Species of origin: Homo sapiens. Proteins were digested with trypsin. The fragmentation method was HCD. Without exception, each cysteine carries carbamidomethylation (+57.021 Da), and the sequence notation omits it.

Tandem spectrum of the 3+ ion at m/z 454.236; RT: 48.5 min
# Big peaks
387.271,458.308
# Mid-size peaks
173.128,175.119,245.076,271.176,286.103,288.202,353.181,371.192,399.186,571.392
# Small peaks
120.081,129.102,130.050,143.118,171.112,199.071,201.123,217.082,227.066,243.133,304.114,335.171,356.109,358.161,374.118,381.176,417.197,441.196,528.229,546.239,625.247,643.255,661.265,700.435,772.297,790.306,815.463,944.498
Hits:
* ESSIEN[+0.9840]EIAVLR | 99%
Mods: deamidation on N6; Calculated monoisotopic mass: 1359.6882 Da; Organism: Homo sapiens
Fragment annotation: 143.12 internal-AV-28, 171.11 internal-AV, 173.13 internal-SI-28, 175.12 y1, 199.07 b2-18, 201.12 internal-SI, 217.08 b2, 227.07 internal-EN[+0.9840]-18, 243.13 internal-IE, 245.08 internal-EN[+0.9840], 271.18 y2-17, 286.10 b3-18, 288.20 y2, 304.11 b3, 356.11 internal-EN[+0.9840]E-18, 358.16 internal-IEN[+0.9840], 374.12 internal-EN[+0.9840]E, 387.27 y3, 399.19 b4-18, 417.20 b4, 458.31 y4, 528.23 b5-18, 546.24 b5, 571.39 y5, 643.26 b6-18, 661.27 b6, 700.44 y6, 772.30 b7-18, 790.31 b7, 815.46 y7, 944.50 y8